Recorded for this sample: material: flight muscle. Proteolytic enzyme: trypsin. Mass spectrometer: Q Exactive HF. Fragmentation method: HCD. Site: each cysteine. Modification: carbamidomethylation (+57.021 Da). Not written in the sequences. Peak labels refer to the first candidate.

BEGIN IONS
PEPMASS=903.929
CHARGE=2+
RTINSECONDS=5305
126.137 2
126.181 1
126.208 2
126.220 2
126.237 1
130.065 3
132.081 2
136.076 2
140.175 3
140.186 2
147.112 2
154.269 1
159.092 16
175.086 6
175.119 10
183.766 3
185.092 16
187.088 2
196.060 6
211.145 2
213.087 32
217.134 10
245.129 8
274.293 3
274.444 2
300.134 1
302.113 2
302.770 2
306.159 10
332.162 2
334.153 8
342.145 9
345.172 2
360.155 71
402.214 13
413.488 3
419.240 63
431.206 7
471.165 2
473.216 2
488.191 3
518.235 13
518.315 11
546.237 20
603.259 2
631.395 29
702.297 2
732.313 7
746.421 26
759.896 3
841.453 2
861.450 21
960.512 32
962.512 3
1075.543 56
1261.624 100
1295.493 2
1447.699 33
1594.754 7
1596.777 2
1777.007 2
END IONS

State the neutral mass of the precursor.
First m/z − 1.00728, then × 2: 1805.843 Da.

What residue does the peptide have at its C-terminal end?
It is arginine (R).

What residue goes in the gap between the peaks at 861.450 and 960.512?
For a gap of 99.062, the match is valine (V), with residue mass 99.068.

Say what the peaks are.
y1+ +R 175.12, y3+ +PF 419.24, y4+ +V 518.32, y5+ +L 631.40, y6+ +D 746.42, y7+ +D 861.45, y8+ +V 960.51, y9+ +D 1075.54, y10+ +W 1261.62, y11+ +W 1447.70, y12+ +F 1594.75, b2+ +DP 213.09, b3+ +F 360.16, b4+ +W 546.24, b5+ +W 732.31, y3-NH3+ 402.21, b3-H2O+ 342.15, a2+ 185.09, a3+ 332.16, int. PF-CO 217.13, int. PF 245.13, int. WD 302.11, int. FW-CO 306.16, int. FW 334.15, int. PFW 431.21, int. WWD 488.19, immonium W 159.09

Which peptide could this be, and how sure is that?
DPFWWDVDDLVPFR, firm, 99%

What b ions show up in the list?
b2, b3, b4 and b5.

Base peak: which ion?
The peak at m/z 1261.624 is the ion y10+, which here means the last 10 residues (WDVDDLVPFR), charge 1+.

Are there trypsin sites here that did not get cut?
No missed cleavages.

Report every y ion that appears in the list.
y1, y3, y4, y5, y6, y7, y8, y9, y10, y11 and y12.